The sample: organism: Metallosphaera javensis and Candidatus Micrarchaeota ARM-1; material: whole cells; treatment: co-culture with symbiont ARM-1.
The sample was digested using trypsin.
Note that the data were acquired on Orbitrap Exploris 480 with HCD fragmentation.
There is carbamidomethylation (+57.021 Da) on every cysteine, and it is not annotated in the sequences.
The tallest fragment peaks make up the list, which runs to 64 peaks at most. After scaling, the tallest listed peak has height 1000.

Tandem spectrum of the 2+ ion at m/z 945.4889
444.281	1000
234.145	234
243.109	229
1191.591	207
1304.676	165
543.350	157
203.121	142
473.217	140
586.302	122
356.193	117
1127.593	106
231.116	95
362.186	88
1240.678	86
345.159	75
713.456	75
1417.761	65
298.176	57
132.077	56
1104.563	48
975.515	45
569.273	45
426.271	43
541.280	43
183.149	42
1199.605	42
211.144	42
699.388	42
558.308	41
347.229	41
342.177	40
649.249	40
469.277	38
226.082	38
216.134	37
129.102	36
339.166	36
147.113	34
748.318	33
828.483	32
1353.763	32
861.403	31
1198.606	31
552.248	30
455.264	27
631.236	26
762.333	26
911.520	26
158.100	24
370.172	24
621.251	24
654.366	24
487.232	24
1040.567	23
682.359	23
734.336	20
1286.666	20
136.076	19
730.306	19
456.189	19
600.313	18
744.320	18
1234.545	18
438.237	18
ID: MVNQLLSEM(+15.99)DGIVPLSK
Posterior probability: 0.99
Next best: nothing close
Modifications: oxidation on M9 | Chemical formula: C81H140N20O27S2 | Measured neutral mass: 1888.963 Da | Order not fixed by the main ion series: M1-V2
Annotated peaks: 147.113: y1 | 234.145: y2 | 347.229: y3 | 444.281: y4 | 543.350: y5 | 713.456: y7 | 828.483: y8 | 975.515: y9 | 1104.563: y10 | 1191.591: y11 | 1304.676: y12 | 1417.761: y13 | 231.116: b2 | 345.159: b3 | 473.217: b4 | 586.302: b5 | 699.388: b6 | 1234.545: b11 | 129.102: y1-H2O | 216.134: y2-H2O | 426.271: y4-H2O | 911.520: y9-CH4SO | 1040.567: y10-CH4SO | 1127.593: y11-CH4SO | 1240.678: y12-CH4SO | 1286.666: y12-H2O | 1353.763: y13-CH4SO | 456.189: b4-NH3 | 569.273: b5-NH3 | 682.359: b6-NH3 | 203.121: a2 | 558.308: a5 | 183.149: internal-PL-CO | 211.144: internal-PL | 243.109: internal-NQ | 298.176: internal-PLS | 342.177: internal-VNQ | 356.193: internal-NQL | 455.264: internal-VNQL | 469.277: internal-NQLL